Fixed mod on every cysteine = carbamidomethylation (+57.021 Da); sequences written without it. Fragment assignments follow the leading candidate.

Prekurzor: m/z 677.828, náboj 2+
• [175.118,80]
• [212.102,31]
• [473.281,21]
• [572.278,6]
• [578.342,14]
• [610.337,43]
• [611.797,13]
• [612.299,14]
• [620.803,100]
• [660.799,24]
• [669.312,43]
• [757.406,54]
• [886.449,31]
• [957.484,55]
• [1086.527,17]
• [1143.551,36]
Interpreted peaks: 175.118 y1; 473.281 y4; 610.337 y5; 757.406 y6; 886.449 y7; 957.484 y8; 1086.527 y9; 1143.551 y10; 572.278 y10 2+; 620.803 y11 2+; 212.102 b2; 611.797 y11-H2O 2+; 669.312 parent-NH3 2+; 612.299 y11-H2O 2+ 13C
Likeliest peptide: NPGEAEFHQAVR (0.99)
PTMs: none
Calculated mass: 1353.6426 Da
Share of listed intensity explained: 93%
Stretches of unproven order: Q9-V11

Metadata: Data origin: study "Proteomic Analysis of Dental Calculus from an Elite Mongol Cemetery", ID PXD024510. The proteins had been digested by trypsin. Spectra from Q Exactive.